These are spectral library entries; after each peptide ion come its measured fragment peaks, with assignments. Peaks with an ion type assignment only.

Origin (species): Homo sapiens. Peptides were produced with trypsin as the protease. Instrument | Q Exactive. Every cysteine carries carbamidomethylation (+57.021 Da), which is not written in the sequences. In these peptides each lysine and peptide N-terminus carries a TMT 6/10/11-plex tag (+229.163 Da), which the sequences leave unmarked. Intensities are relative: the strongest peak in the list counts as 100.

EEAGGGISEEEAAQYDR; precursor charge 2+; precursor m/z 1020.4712
136.075 / 20 (immonium Y)
158.092 / 13 (y1-NH3)
175.119 / 100 (y1)
230.170 / 64 (cleaved tag)
241.082 / 9 (internal EE-H2O)
259.092 / 11 (internal EE)
273.120 / 10 (y2-NH3)
331.217 / 34 (a1)
346.124 / 11 (internal SEE)
359.212 / 49 (b1)
460.261 / 19 (a2)
488.255 / 58 (b2)
531.297 / 14 (a3)
559.293 / 18 (b3)
616.313 / 14 (b4)
652.306 / 10 (y5)
673.336 / 14 (b5)
723.342 / 30 (y6)
730.356 / 55 (b6)
815.445 / 20 (a7)
843.439 / 31 (b7)
852.384 / 19 (y7)
912.457 / 11 (b8-H2O)
930.473 / 25 (b8)
981.428 / 19 (y8)
1059.514 / 12 (b9)
1188.557 / 13 (b10)
1197.504 / 14 (y10)
1317.597 / 13 (b11)
1367.603 / 9 (y12)
1481.646 / 19 (y14)
1552.694 / 18 (y15)
1681.726 / 14 (y16)
Confidence: 99%

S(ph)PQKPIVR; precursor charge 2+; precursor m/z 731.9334
175.119 / 26 (y1)
230.170 / 81 (cleaved tag)
397.169 / 14 (b1)
484.324 / 37 (y4)
533.850 / 36 (y7 2+)
583.379 / 9 (internal PQK)
682.942 / 100 (parent-H3PO4 2+)
841.583 / 9 (y5)
1049.671 / 9 (y7-NH3)
1066.693 / 54 (y7)
Confidence: 99%

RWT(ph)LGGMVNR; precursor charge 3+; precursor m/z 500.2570
112.087 / 23 (immonium R-NH3)
158.092 / 20 (y1-NH3)
159.091 / 39 (immonium W)
175.119 / 71 (y1)
193.639 / 32 (b1 2+)
230.170 / 100 (cleaved tag)
272.134 / 23 (y2-NH3)
328.196 / 70 (b3-H3PO4 2+)
386.271 / 16 (b1)
388.230 / 15 (y3)
441.760 / 20 (b6-H3PO4 2+)
467.595 / 21 (parent-H3PO4 3+)
576.291 / 18 (y5)
633.311 / 58 (y6)
746.396 / 23 (y7)
Confidence: 99%